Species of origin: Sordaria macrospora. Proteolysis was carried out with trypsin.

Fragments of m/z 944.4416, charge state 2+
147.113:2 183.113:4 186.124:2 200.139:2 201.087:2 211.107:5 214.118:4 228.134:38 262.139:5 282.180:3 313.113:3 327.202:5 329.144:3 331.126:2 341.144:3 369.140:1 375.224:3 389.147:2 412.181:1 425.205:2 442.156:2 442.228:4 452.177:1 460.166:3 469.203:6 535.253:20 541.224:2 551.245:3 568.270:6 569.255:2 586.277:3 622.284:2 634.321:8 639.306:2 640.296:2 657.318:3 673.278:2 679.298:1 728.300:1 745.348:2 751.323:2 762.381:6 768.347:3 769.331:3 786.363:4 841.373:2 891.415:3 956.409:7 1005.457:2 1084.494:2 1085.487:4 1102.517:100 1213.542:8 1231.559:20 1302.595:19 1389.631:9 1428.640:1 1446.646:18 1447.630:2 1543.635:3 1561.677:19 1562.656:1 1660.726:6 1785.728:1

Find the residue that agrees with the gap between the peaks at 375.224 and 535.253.
It works out to 160.029, which fits cysteine (C) with carbamidomethylation (residue mass 160.031).

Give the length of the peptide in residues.
17 residues in total.

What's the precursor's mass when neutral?
From (m/z − 1.00728) × 2 we get 1886.869 Da.

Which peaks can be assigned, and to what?
147.113 y1+, 186.124 int NV-CO, 200.139 a2+, 201.087 int AE, 211.107 b2-NH3+, 214.118 int NV, 228.134 b2+, 262.139 y2+, 327.202 b3+, 329.144 int NVD, 331.126 int DGSA, 341.144 int EPN, 375.224 y3+, 389.147 int C[Carbamidomethyl]LD, 412.181 int AEPN, 425.205 b4-NH3+, 442.228 b4+, 469.203 int PNEQ, 535.253 y4+, 568.270 b6-H2O+, 569.255 b6-NH3+, 586.277 b6+, 634.321 y5+, 639.306 b7-H2O+, 640.296 b7-NH3+, 657.318 b7+, 728.300 int PNEQVC[Carbamidomethyl], 745.348 y6-NH3+, 762.381 y6+, 768.347 b8-H2O+, 769.331 b8-NH3+, 786.363 b8+, 891.415 y7+, 1005.457 y8+, 1085.487 y9-NH3+, 1102.517 y9+, 1213.542 y10-H2O+, 1231.559 y10+, 1302.595 y11+, 1389.631 y12+, 1428.640 y13-H2O+, 1446.646 y13+, 1561.677 y14+

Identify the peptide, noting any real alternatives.
LNVDGSAEPNEQVC[Carbamidomethyl]LDK
Match confidence: 99%
Other possibilities: none

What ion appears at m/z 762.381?
m/z 762.381: y6+, the last 6 residues (QVCLDK), charge 1+.

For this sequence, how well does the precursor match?
Taking 944.4413 as the calculated m/z, the error equals +0.3 ppm.

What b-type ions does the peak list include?
b2, b3, b4, b6, b7 and b8.